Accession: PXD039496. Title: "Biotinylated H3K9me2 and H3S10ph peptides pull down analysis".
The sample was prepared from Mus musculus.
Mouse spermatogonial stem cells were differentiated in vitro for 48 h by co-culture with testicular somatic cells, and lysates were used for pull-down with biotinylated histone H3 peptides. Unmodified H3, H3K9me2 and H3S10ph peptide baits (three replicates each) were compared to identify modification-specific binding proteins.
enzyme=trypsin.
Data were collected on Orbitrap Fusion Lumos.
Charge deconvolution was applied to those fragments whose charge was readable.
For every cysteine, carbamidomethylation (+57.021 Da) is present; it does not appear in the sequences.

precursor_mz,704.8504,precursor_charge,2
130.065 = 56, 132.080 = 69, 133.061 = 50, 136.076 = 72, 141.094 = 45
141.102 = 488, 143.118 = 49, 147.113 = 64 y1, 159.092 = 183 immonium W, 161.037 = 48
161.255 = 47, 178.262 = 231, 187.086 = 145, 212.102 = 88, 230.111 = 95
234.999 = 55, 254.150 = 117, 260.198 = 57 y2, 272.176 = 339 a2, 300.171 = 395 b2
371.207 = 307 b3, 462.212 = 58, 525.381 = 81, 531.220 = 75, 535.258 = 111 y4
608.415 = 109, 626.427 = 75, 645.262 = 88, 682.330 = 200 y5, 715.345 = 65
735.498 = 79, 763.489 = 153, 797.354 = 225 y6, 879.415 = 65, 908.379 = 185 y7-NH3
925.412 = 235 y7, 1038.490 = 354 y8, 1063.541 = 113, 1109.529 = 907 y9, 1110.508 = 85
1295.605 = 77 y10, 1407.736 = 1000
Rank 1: LWALQDFS[Formyl]CLK, 0.90
PTMs: formylation on S8
Formula: C65H97N15O18S
Calculated mass: 1407.6857 Da
Error: +0.4 ppm
Bonds covered: 9 of 10
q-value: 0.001
From protein: Transducin beta-like protein 3 (Tbl3, Q8C4J7)
Organism: Mus musculus
Order taken from the database: S8-C9